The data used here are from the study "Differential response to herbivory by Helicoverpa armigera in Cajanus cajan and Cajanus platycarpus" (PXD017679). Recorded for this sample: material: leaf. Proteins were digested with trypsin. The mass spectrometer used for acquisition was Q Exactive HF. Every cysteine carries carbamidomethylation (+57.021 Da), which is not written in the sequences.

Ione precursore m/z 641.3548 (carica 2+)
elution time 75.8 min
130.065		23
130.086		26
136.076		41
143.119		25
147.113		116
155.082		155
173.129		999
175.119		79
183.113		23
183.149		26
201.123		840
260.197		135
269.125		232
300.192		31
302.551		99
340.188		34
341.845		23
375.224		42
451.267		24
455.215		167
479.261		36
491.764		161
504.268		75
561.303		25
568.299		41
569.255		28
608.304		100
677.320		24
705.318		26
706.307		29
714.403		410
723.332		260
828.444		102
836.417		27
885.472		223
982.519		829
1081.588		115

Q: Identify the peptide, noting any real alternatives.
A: TVVPGNPLEDLK
Estimated probability: 0.99
Also possible: none

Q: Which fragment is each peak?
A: y1-NH3 130.09; y1 147.11; PG internal 155.08; a2 173.13; b2-H2O 183.11; b2 201.12; y2 260.20; PGN internal 269.13; b3 300.19; PLE internal 340.19; y3 375.22; PLED internal 455.22; PGNPL internal 479.26; y9 2+ 491.76; y4 504.27; PLEDL internal 568.30; PGNPLE internal 608.30; y6 714.40; y7 828.44; y8 885.47; y9 982.52; y10 1081.59

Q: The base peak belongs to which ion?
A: m/z 173.129 represents a2, namely the first 2 residues (TV), charge 1+, minus CO.

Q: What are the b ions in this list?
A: b2 and b3.